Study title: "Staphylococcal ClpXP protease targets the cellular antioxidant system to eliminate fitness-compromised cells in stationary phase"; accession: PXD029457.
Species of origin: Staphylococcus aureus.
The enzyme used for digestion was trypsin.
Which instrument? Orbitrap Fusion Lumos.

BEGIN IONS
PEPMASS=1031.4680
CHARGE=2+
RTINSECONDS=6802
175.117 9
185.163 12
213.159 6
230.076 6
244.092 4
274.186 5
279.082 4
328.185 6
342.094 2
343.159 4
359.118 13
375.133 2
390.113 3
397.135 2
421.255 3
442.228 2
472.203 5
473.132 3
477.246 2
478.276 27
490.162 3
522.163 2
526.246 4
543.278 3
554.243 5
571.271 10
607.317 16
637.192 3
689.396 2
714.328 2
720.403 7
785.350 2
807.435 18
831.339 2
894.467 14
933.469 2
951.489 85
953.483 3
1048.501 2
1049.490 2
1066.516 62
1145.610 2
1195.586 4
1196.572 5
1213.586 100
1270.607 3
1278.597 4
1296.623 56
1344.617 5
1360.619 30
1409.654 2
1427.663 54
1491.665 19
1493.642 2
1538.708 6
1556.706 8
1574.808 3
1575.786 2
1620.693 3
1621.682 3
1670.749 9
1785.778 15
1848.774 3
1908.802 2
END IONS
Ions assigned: 175.117 -> y1 | 185.163 -> a2 | 213.159 -> b2 | 230.076 -> internal DN | 244.092 -> internal NE | 274.186 -> y2 | 279.082 -> internal MM[+15.9949] | 328.185 -> b3 | 343.159 -> internal LDN | 359.118 -> internal DNE | 375.133 -> internal NEM | 421.255 -> y3 | 442.228 -> b4 | 472.203 -> internal LDNE | 478.276 -> y4 | 490.162 -> internal DNEM | 543.278 -> a5 | 554.243 -> b5-NH3 | 571.271 -> b5 | 607.317 -> y5 | 720.403 -> y6 | 785.350 -> b7-CH4SO | 807.435 -> y7 | 831.339 -> b7-H2O | 894.467 -> y8 | 933.469 -> y9-H2O | 951.489 -> y9 | 1048.501 -> y10-H2O | 1049.490 -> y10-NH3 | 1066.516 -> y10 | 1213.586 -> y11 | 1296.623 -> y12-CH4SO | 1360.619 -> y12 | 1427.663 -> y13-CH4SO | 1491.665 -> y13 | 1556.706 -> y14-CH4SO | 1620.693 -> y14 | 1670.749 -> y15-CH4SO | 1785.778 -> y16-CH4SO
First choice: VLDNEMM[+15.9949]FDGSSIEGFVR
Match confidence: 65%
Also possible: VLDNEM[+15.9949]MFDGSSIEGFVR [35%]
The peaks do not settle the modification site.